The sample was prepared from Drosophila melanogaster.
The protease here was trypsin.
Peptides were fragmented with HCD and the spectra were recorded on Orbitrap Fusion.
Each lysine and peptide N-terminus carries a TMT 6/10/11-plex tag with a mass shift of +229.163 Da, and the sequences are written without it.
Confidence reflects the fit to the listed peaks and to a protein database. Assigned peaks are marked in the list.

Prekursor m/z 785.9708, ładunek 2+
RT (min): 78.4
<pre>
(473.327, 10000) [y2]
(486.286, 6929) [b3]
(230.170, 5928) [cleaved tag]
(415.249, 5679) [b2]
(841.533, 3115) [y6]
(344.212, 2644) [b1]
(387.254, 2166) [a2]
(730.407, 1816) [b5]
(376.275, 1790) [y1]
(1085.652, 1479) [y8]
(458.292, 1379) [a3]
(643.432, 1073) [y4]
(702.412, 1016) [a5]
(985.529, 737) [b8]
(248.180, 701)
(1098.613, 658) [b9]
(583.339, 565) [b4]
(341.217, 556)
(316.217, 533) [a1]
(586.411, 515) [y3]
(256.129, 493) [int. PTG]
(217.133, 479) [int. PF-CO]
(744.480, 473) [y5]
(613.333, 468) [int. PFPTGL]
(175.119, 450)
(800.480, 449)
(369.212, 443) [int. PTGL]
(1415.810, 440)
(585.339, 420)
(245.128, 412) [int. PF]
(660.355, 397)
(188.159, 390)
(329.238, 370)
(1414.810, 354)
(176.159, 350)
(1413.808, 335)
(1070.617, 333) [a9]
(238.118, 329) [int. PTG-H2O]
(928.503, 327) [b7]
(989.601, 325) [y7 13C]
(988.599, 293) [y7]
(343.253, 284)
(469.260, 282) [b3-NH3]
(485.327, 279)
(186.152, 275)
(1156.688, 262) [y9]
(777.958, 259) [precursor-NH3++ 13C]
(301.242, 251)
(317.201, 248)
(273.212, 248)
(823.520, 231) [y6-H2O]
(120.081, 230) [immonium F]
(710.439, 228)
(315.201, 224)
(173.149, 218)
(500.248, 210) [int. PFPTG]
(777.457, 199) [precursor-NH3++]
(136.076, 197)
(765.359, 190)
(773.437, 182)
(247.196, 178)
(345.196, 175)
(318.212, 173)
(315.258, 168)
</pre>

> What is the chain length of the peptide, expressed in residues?
11 residues in total.

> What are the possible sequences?
NAAPFPTGLPK [very high]

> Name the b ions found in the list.
b1, b2, b3, b4, b5, b7, b8 and b9.

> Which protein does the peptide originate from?
Without children, isoform B (woc, A8JRE3), residues 981 to 991.